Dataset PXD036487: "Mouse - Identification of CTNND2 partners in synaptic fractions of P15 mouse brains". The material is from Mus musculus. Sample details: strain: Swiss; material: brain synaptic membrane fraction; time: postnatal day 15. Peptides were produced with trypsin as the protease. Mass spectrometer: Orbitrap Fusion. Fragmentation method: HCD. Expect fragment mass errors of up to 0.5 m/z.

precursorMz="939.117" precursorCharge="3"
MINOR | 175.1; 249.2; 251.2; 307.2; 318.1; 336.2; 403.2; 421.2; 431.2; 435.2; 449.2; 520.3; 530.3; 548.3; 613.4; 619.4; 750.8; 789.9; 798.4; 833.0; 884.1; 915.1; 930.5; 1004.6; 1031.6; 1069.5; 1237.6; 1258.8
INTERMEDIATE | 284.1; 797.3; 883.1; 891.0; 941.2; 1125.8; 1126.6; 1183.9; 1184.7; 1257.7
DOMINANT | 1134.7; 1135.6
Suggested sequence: LSTFVPYQDRGGQEPAGAGSPSPPEDR
Estimated confidence: 0.90
Alternatives: none
Mods: none
Elemental formula: C121H183N35O43
Calculated mass: 2814.3209 Da
Intensity explained: 60%
Protein's organism: Mus musculus
Order not shown by the fragments: L1-T3, P6-Y7, Q8-D9, R10-E14, P15-A16, G17-S20, P21-S22, P23-D26
Peaks accounted for: 175.1 (y(1)); 284.1 (b(3)-H2O); 307.2 (y(5)^2+); 421.2 (a(4)); 431.2 (b(4)-H2O); 449.2 (b(4)); 520.3 (a(5)); 530.3 (b(5)-H2O); 548.3 (b(5)); 613.4 (y(5)); 619.4 (y(13)^2+); 797.3 (y(7)); 798.4 (y(7) isotope); 883.1 (y(18)^2+); 1004.6 (y(20)^2+); 1069.5 (y(11)); 1134.7 (y(22)^2+); 1183.9 (y(23)^2+); 1237.6 (y(13)); 1257.7 (y(24)^2+)